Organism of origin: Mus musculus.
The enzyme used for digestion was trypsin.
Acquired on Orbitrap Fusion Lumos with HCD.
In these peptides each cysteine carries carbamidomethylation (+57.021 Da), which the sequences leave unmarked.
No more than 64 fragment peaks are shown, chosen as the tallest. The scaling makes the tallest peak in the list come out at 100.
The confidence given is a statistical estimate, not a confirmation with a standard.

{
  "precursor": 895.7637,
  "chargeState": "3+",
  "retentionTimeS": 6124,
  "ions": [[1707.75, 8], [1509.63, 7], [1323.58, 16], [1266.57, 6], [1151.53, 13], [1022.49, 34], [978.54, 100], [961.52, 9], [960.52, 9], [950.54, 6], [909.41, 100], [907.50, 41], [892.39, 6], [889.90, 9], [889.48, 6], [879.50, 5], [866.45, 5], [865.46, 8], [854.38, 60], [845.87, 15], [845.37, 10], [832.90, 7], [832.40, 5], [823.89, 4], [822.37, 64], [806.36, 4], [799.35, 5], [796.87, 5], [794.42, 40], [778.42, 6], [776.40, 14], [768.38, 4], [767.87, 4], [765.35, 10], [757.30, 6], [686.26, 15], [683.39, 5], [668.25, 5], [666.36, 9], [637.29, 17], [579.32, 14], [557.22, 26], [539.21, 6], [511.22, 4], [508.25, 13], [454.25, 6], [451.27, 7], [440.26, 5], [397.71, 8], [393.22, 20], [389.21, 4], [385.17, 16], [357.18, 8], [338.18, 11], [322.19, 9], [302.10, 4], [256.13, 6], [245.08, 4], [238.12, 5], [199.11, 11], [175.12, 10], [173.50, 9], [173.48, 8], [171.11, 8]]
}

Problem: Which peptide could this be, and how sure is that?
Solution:
  LSHLGASQLAPTGEGDELSGQEDAFR, 99%

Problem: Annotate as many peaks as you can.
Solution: 909.41 is y(8); 978.54 is b(10); 822.37 is y(7); 854.38 is y(16)++; 907.50 is b(9); 794.42 is b(8); 1022.49 is y(9); 557.22 is int PTGEGD; 393.22 is y(3); 637.29 is y(5); 385.17 is int PTGE; 1323.58 is y(12); 845.87 is y(16)-NH3++; 579.32 is b(6); 776.40 is b(8)-H2O; 508.25 is y(4); 1151.53 is y(10); 199.11 is int PT; 338.18 is b(3); 175.12 is y(1); 765.35 is y(6); 845.37 is y(16)-H2O++; 889.90 is y(17)++; 961.52 is b(10)-NH3; 960.52 is b(10)-H2O; 322.19 is y(2); 666.36 is b(7); 1707.75 is y(16); 397.71 is b(8)++; 171.11 is int LG; 832.90 is b(17)++ isotope; 451.27 is b(4); 256.13 is int PTG; 1266.57 is y(11); 892.39 is y(8)-NH3; 950.54 is a(10); 454.25 is b(9)++; 238.12 is int PTG-H2O; 879.50 is a(9); 832.40 is b(17)++; 302.10 is int EGD; 245.08 is int DE; 823.89 is b(17)-NH3++

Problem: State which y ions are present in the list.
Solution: y1, y2, y3, y4, y5, y6, y7, y8, y9, y10, y11, y12, y16 and y17.

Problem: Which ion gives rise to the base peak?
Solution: m/z 909.41 is assigned as y(8), that is, the last 8 residues (SGQEDAFR), charge 1+.

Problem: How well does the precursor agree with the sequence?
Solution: From the calculated m/z, 895.7632, an error of +0.5 ppm follows.

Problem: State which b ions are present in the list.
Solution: b3, b4, b6, b7, b8, b9, b10 and b17.